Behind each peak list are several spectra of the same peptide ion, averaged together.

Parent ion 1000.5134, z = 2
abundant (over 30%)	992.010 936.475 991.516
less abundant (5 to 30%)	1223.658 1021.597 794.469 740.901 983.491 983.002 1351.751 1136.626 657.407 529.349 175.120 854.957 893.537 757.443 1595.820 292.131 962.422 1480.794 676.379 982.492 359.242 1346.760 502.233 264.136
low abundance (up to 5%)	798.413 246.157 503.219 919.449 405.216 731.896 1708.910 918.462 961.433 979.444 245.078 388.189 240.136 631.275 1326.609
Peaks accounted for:
parent-17^2	992.01
parent-18^2	991.52
y12	1223.66
y10	1021.60
y7	794.47
y14^2	740.90
y13	1351.75
y11	1136.63
y6	657.41
y5	529.35
y1	175.12
y16^2	854.96
y8	893.54
y15	1595.82
b2	292.13
b8-17	962.42
y14	1480.79
y13^2	676.38
y3	359.24
b4-18	502.23
a2	264.14
y15^2	798.41
y2	246.16
b4-17	503.22
b3	405.22
y14-18^2	731.90
y16	1708.91
b8-18	961.43
b8	979.44
internal DE	245.08
b3-17	388.19
b5-18	631.28
b12-17	1326.61
Likeliest peptide: QYLDEKSDGAVHQGIIAR
P(correct): 0.99
Next best: none
Theoretical neutral mass: 1999.0123 Da; Backbone bonds with an ion: 14 of 17; Protein's organism: Escherichia coli

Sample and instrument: Sample species: Escherichia coli. Fragmentation mode: HCD.